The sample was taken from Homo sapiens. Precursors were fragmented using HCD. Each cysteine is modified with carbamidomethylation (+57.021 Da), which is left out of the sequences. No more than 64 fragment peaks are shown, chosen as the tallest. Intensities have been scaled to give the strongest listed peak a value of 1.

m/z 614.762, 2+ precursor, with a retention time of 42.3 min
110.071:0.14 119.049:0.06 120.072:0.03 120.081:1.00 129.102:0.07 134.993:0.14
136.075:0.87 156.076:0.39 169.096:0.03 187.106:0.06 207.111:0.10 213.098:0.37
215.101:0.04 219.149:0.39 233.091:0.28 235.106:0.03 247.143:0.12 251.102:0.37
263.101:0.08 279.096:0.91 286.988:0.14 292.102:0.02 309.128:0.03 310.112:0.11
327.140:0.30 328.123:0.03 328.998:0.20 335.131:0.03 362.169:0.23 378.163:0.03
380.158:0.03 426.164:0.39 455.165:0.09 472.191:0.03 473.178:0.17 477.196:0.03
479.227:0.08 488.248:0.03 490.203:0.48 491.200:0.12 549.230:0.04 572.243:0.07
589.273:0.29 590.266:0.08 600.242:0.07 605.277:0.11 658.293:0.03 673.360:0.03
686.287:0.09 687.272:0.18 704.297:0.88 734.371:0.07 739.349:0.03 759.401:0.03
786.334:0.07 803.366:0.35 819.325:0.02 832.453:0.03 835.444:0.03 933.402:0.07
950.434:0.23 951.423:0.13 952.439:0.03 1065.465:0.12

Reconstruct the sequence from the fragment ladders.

The precursor is at m/z 614.762, its charge is 2+, and its neutral mass is 1227.509 Da.

We read the y series from the C-terminus, starting from water plus a proton (19.018):
y1 156.076: +137.058 = H
y2 213.098: +57.022 = G
y3 327.140: +114.042 = N
y4 490.203: +163.063 = Y
y5 589.273: +99.070 = V
y6 704.297: +115.024 = D
y7 803.366: +99.069 = V
y8 950.434: +147.068 = F
y9 1065.465: +115.031 = D
Remainder from the last y ion to MH+: 163.05 = Y

b series from the N-terminal end, starting value H+ (1.007):
b2 279.096: +278.089 = maybe D + Y, or M + M(+15.99); order not shown
b3 426.164: +147.068 = F

So the match is YDFVDVYNGH, and its mass works out to 1227.520 Da.

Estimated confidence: 0.90
Peaks accounted for:
- y1+, 156.08
- y2+, 213.10
- y3+, 327.14
- y4+, 490.20
- y5+, 589.27
- y6+, 704.30
- y7+, 803.37
- y8+, 950.43
- y9+, 1065.47
- b2+, 279.10
- b3+, 426.16
- y3-H2O+, 309.13
- y3-NH3+, 310.11
- y4-H2O+, 472.19
- y4-NH3+, 473.18
- y5-NH3+, 572.24
- y6-H2O+, 686.29
- y6-NH3+, 687.27
- y7-NH3+, 786.33
- y8-NH3+, 933.40
- a2+, 251.10
- int(VD-CO), 187.11
- int(VD), 215.10
- int(FV-CO), 219.15
- int(DF-CO), 235.11
- int(FV), 247.14
- int(DF), 263.10
- int(YNG), 335.13
- int(DFV), 362.17
- int(DVY), 378.16
- int(DFVD), 477.20
- Imm-H, 110.07
- Imm-F, 120.08
- Imm-Y, 136.08